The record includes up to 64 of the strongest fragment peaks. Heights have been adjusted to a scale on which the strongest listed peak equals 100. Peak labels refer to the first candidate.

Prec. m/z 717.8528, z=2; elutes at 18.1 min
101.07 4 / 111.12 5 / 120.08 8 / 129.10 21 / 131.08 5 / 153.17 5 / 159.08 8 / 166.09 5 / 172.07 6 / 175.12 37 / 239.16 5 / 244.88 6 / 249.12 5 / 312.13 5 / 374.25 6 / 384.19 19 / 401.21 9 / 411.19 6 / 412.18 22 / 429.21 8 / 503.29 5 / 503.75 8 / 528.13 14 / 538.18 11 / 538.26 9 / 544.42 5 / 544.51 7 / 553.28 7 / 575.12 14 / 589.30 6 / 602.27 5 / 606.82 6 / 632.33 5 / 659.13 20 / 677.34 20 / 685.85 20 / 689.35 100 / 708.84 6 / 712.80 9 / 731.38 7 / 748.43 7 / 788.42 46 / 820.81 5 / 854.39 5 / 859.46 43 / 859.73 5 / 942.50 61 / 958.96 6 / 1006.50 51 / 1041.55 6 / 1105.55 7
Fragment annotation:
a2: 131.08
b2: 159.08
int GN: 172.07
y1: 175.12
b4-H2O: 312.13
y3: 374.25
a5: 401.21
b5-H2O: 411.19
b5-NH3: 412.18
b5: 429.21
y4: 503.29
y9^2: 503.75
y10^2: 553.28
y5: 632.33
p-CH4SO^2: 685.85
y6: 689.35
p-H2O^2: 708.84
y7: 788.42
y8: 859.46
y9-CH4SO: 942.50
y9: 1006.50
y10: 1105.55
Sequence: GTGNVM(+15.99)AVGEEAKR (firm, 99%)
PTMs: oxidation on M6
Molecular formula: C57H99N19O22S
Mass error: -1.6 ppm
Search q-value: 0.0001
Measured neutral mass: 1433.691 Da

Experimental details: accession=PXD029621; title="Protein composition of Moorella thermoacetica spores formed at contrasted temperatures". The sample comes from Moorella thermoacetica ATCC 39073. Conditions of this sample: strain: ATCC 39073; material: spores; treatment: sporulation at 55 °C; medium: meat liver agar; extract: total spore protein extract. Digestion enzyme: trypsin. Fragmentation: HCD; instrument: Exactive Plus.